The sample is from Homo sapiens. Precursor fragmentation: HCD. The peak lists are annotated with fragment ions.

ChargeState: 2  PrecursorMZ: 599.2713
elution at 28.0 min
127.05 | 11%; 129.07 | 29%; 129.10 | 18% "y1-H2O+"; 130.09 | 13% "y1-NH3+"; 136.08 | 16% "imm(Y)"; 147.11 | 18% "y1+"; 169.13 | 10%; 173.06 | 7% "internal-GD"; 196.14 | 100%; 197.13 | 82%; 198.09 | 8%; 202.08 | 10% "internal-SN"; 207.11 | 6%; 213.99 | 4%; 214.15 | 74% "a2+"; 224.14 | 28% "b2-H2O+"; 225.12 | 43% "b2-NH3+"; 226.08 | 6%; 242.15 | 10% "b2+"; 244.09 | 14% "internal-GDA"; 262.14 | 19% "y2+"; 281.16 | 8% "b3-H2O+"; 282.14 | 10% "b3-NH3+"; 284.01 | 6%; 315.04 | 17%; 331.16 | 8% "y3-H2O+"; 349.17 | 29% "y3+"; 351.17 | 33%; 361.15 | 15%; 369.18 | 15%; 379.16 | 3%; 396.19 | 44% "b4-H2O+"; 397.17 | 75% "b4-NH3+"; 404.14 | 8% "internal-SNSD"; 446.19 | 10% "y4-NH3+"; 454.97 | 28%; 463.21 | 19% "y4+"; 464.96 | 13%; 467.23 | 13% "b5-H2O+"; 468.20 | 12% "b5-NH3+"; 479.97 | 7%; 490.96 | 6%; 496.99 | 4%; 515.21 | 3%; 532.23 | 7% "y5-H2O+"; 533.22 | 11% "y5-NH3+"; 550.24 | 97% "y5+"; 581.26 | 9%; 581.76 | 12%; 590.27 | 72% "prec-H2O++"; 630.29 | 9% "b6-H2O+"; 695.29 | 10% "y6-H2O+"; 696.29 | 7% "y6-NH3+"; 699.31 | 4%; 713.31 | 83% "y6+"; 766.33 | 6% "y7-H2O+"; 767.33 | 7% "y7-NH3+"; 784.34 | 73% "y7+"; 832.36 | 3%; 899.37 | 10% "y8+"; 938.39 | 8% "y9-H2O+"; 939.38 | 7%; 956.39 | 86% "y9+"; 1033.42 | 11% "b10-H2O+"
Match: QIGDAYSNSDK
Match probability: 99%
Elemental formula: C49H76N14O21
Monoisotopic mass: 1196.5309 Da
Error: -2.4 ppm
Bond coverage: 9 of 10
Organism: Homo sapiens
Order not fixed by the main ion series: Q1-I2